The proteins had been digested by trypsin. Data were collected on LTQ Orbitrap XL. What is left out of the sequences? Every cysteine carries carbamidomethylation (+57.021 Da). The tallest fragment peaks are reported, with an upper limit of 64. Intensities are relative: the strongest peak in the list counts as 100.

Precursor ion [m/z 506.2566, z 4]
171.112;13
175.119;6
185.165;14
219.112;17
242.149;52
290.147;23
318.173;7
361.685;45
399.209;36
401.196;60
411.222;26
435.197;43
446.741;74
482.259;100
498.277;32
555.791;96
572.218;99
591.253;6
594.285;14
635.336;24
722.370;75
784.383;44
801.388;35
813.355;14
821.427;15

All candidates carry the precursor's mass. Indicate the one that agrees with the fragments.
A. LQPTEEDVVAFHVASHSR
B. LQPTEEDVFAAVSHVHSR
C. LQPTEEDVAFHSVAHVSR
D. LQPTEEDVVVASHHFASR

LQPTEEDVFAAVSHVHSR, choice B. Compare the matched b and y ions: 6 for A, 15 for B, 7 for C and 5 for D.

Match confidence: confident
Labelled peaks: 482.259 -> y9^2; 572.218 -> internal-PTEED; 555.791 -> y10^2; 722.370 -> y6; 446.741 -> y8^2; 242.149 -> b2; 361.685 -> y6^2; 399.209 -> y3; 498.277 -> y4; 411.222 -> y7^2; 635.336 -> y5; 290.147 -> internal-FAA; 219.112 -> internal-FA; 821.427 -> y7; 813.355 -> b7; 594.285 -> y16^3; 171.112 -> internal-AV; 318.173 -> y5^2; 175.119 -> y1